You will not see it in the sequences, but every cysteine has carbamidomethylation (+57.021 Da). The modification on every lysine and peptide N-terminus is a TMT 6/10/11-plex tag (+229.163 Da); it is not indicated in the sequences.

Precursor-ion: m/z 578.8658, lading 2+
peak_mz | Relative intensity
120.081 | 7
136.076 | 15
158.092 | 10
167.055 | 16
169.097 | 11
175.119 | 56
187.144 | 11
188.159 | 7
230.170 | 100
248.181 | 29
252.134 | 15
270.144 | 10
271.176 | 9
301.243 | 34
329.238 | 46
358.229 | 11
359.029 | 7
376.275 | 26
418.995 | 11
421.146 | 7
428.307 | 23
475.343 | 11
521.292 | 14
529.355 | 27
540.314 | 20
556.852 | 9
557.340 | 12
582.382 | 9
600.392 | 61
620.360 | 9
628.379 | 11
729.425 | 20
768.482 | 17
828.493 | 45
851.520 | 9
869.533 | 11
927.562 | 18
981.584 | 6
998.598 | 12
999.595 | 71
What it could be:
* VVTAPATIR (confidence 99%)
Theoretical neutral mass: 1155.7178 Da
Cleavages seen: 7 of 8
Measured neutral mass: 1155.717 Da
Stretches of unproven order: P5-A6
Explained peaks:
158.09 → y1-NH3
169.10 → int AP
175.12 → y1
230.17 → tag ion
252.13 → int TAP-H2O
270.14 → int TAP
271.18 → y2-NH3
301.24 → a1
329.24 → b1
428.31 → b2
529.36 → b3
540.31 → y5-NH3
557.34 → y5
582.38 → b4-H2O
600.39 → b4
628.38 → y6
729.43 → y7
768.48 → b6
828.49 → y8
851.52 → b7-H2O
869.53 → b7

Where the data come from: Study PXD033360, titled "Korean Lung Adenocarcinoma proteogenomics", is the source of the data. Sampled organism(s): Homo sapiens. Conditions of this sample: material: lung tissue; clinical group: never-smoker lung adenocarcinoma without EGFR or ALK alteration; extract: tryptic peptides, high-pH reversed-phase fraction, global proteome; fraction: 6. The sample was digested using trypsin. Instrument: Q Exactive, HCD.